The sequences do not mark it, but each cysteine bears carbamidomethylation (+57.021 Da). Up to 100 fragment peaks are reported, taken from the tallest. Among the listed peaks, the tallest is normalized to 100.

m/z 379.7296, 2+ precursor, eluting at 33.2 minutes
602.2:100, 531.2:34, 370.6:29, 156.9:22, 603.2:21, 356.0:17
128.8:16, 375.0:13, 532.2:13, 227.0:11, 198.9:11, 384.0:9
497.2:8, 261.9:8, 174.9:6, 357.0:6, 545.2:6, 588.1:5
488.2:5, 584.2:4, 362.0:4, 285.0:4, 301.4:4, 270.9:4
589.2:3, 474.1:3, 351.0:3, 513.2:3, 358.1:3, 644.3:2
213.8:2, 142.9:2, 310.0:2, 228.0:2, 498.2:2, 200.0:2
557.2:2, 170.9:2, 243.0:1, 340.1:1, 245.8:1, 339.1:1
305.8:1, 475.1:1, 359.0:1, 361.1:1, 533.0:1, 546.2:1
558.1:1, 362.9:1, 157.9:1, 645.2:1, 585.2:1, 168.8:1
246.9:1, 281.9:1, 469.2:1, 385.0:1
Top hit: GVGGLLSR, 98%
PTMs: none
Molecular formula: C32H59N11O10
Explained intensity: 66%
Bonds covered: 7 of 7
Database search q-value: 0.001
Precursor neutral mass: 757.445 Da
Order taken from the database: none
Fragment annotation: a2 = 128.8; b2 = 156.9; y1 = 174.9; b3 = 213.8; y2 = 261.9; b4 = 270.9; y7^2 = 351.0; a5 = 356.0; p-H2O^2 = 370.6; y3 = 375.0; b5 = 384.0; b5+i = 385.0; y4 = 488.2; b6 = 497.2; b6+i = 498.2; y5 = 545.2; y5+i = 546.2; y6 = 602.2; y6+i = 603.2

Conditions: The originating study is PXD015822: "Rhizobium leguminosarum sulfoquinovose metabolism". Source organism: Rhizobium cf. leguminosarum. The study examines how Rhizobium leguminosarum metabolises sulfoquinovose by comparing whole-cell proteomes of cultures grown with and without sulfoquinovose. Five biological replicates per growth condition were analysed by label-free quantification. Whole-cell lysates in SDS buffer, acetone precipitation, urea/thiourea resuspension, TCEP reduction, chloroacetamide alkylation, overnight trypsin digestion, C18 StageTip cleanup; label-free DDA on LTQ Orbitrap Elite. The protease used was trypsin. The instrument was LTQ Orbitrap Elite, and the fragmentation method was CID. MS2 resolution: low (0.5 m/z tolerance).